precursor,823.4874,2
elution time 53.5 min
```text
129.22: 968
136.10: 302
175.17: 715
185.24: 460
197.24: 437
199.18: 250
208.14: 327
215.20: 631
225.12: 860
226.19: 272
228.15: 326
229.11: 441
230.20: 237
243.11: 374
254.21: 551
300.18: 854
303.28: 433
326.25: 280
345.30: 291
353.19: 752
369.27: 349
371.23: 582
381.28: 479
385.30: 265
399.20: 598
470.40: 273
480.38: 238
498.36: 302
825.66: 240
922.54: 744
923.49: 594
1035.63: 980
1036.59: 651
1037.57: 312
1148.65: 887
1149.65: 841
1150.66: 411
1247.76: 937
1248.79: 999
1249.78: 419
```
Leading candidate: ELGVVIIVPFFEKR
Confidence in the match: 99%
Mods: none | Monoisotopic mass: 1644.9603 Da | Mass error: -0.0 ppm | Backbone bonds with an ion: 8 of 13 | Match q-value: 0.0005 | Order taken from the database: E1-L2, V8-E12
Explained peaks: {"175.17": "y(1)", "215.20": "a(2)", "225.12": "b(2)-18", "243.11": "b(2)", "300.18": "b(3)", "303.28": "y(2)", "371.23": "a(4)", "381.28": "b(4)-18", "399.20": "b(4)", "470.40": "a(5)", "480.38": "b(5)-18", "498.36": "b(5)", "922.54": "y(7)", "1035.63": "y(8)", "1036.59": "y(8) 13C", "1148.65": "y(9)", "1247.76": "y(10)"}

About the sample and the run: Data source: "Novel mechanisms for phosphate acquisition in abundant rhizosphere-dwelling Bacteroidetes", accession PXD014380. The sample material stems from Flavobacterium sp. 316. Sample details: strain: DSM2064 (UW101); treatment: phosphate replete; dose: 1.4 mM KH2PO4; medium: Minimal A medium with glucose. Cleaved with trypsin. The spectra were recorded on Orbitrap Fusion ETD. The fragment scans are low resolution (about ±0.5 m/z).